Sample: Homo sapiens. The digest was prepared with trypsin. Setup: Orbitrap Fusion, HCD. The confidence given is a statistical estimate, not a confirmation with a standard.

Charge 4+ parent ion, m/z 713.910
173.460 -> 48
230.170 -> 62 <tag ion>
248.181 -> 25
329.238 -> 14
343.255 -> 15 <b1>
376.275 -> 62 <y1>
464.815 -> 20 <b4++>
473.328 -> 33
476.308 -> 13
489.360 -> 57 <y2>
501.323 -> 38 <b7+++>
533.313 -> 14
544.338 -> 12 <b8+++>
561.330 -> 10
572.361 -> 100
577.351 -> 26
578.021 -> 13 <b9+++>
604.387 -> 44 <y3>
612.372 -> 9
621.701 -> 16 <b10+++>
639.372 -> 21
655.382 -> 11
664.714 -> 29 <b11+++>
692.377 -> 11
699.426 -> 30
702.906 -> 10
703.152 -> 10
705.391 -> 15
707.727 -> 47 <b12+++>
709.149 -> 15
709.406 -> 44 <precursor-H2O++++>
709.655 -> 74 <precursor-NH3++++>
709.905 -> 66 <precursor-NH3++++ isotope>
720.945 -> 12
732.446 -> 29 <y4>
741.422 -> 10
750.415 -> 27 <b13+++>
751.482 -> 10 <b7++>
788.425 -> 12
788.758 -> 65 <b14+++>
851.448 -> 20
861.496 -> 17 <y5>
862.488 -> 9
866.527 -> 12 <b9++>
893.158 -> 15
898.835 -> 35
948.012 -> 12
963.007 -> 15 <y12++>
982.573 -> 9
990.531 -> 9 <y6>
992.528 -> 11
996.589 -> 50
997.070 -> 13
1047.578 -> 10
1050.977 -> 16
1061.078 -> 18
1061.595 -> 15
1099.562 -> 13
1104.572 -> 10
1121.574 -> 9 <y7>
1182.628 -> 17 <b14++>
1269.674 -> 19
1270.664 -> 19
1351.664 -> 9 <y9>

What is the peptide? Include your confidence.
(tmt)-LLK(tmt)DTK(tmt)DETMEEQDIK(tmt)
Confidence: 99%